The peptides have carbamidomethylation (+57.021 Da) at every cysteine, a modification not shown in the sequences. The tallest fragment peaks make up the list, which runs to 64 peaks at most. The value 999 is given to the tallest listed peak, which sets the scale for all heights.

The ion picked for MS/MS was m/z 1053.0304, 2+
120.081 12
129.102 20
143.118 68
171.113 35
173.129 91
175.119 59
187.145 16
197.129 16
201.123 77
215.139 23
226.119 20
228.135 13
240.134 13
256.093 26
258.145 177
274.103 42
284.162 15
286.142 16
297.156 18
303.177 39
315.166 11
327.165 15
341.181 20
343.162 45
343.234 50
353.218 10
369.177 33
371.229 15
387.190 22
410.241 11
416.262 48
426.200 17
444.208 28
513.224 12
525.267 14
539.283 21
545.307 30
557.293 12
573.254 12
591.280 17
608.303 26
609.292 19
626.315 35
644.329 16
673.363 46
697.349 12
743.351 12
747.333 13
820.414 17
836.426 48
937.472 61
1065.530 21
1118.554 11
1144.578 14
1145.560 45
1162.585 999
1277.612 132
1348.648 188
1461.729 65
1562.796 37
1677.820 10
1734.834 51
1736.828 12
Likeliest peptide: SIGIGDTIADPQTYQEIQR [99%]
PTMs: none
Elemental formula: C90H145N25O33
Monoisotopic mass: 2104.0437 Da
Matched intensity: 87%
Peptide ends: one end was not made by the enzyme
Fragment annotation: 1162.585: y(9)+, 1348.648: y(11)+, 258.145: b(3)+, 1277.612: y(10)+, 173.129: a(2)+, 201.123: b(2)+, 143.118: int(IG-CO), 1461.729: y(12)+, 937.472: y(7)+, 175.119: y(1)+, 1734.834: y(15)+, 343.234: a(4)+, 836.426: y(6)+, 416.262: y(3)+, 673.363: y(5)+, 1145.560: y(9)-NH3+, 343.162: int(GIGD), 274.103: int(GDT), 303.177: y(2)+, 626.315: b(7)-H2O+, 171.113: int(IG), 545.307: y(4)+, 256.093: int(GDT-H2O), 215.139: int(TI), 387.190: int(IGDT), 1065.530: y(8)+, 226.119: int(PQ), 644.329: b(7)+, 197.129: int(TI-H2O), 286.142: int(IGD), 187.145: int(TI-CO), 371.229: b(4)+, 327.165: int(PQT), 525.267: b(6)-H2O+, 1144.578: y(9)-H2O+, 228.135: int(GIG), 240.134: b(3)-H2O+, 747.333: int(PQTYQE), 410.241: b(5)-H2O+, 1677.820: y(14)+, 353.218: b(4)-H2O+

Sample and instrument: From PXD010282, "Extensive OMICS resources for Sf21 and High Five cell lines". The study's record names Spodoptera frugiperda and Trichoplusia ni. Recorded for this sample: strain: Sf21; material: cells; extract: tryptic peptides, high pH reversed-phase prefractionated; method: MaxQuant Andromeda peak list, HCD FTMS. Digestion: trypsin. Peaks come from MaxQuant's processed lists, in which most multiply charged fragments are given as 1+.